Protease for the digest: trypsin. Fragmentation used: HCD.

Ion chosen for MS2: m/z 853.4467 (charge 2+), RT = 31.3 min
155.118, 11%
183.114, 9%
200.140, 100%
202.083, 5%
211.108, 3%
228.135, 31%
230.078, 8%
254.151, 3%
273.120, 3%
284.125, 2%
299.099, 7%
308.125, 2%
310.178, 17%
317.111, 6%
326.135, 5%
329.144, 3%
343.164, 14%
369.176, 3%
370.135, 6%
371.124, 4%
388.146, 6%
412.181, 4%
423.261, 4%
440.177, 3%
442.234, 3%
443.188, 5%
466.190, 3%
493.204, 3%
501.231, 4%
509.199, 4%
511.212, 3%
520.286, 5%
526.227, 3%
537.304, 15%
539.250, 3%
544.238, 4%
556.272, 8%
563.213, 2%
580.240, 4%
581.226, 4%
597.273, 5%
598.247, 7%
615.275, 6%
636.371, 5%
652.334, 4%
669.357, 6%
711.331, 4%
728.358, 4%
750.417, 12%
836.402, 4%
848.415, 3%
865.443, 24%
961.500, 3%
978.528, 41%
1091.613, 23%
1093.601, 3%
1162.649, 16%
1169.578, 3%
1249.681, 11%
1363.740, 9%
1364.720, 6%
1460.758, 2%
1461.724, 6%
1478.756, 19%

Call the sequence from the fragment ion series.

The precursor, m/z 853.4467 with charge state 2+, has neutral mass 1704.879 Da.

y fragments, read from the C-terminus, starting with one water and one proton (19.018):
y2 310.178: +291.160 = perhaps K + Y (order unknown)
y3 423.261: +113.083 = L/I
y4 537.304: +114.043 = N
y5 636.371: +99.067 = V
y6 750.417: +114.046 = N
y7 865.443: +115.026 = D
y8 978.528: +113.085 = L/I
y9 1091.613: +113.085 = L/I
y10 1162.649: +71.036 = A
y11 1249.681: +87.032 = S
y13 1478.756: +229.075 = perhaps D + N (order unknown)
End of the y ladder to MH+: 227.13 = perhaps A + R, or L/I + N, or Q + V (order unknown)

The b series is read from the N-terminus and starts from a proton (1.007):
b2 228.135: +227.128 = perhaps A + R, or L/I + N, or Q + V (order unknown)
b3 343.164: +115.029 = D
b5 544.238: +201.074 = perhaps N + S (order unknown)
b6 615.275: +71.037 = A
b7 728.358: +113.083 = L/I
b 1169.578: +441.220 = an unread stretch

Given the precursor mass, the b ion at 343.164 and the y ion at 1249.681 break bonds that are 114.05 apart: N

From these steps alone: [227.128 Da]DNSALLDNVNL[291.160 Da]. Read L as L or I.

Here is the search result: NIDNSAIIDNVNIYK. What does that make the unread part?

The gap of 227.128 is NI, calculated 227.127.
The gap of 291.160 is YK, calculated 291.158.
Whole peptide: calculated 1704.868 Da, measured 1704.879.

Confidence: 99%
Marked peaks:
310.18	y2
423.26	y3
537.30	y4
636.37	y5
750.42	y6
865.44	y7
978.53	y8
1091.61	y9
1162.65	y10
1249.68	y11
1478.76	y13
228.14	b2
343.16	b3
544.24	b5
615.28	b6
728.36	b7
1169.58	b11
848.42	y7-NH3
961.50	y8-NH3
1461.72	y13-NH3
211.11	b2-NH3
326.14	b3-NH3
440.18	b4-NH3
526.23	b5-H2O
598.25	b6-NH3
711.33	b7-NH3
200.14	a2
202.08	int. NS
230.08	int. DN
273.12	int. NSA
299.10	int. DNS-H2O
317.11	int. DNS
329.14	int. DNV
388.15	int. DNSA
442.23	int. IDNV
443.19	int. DNVN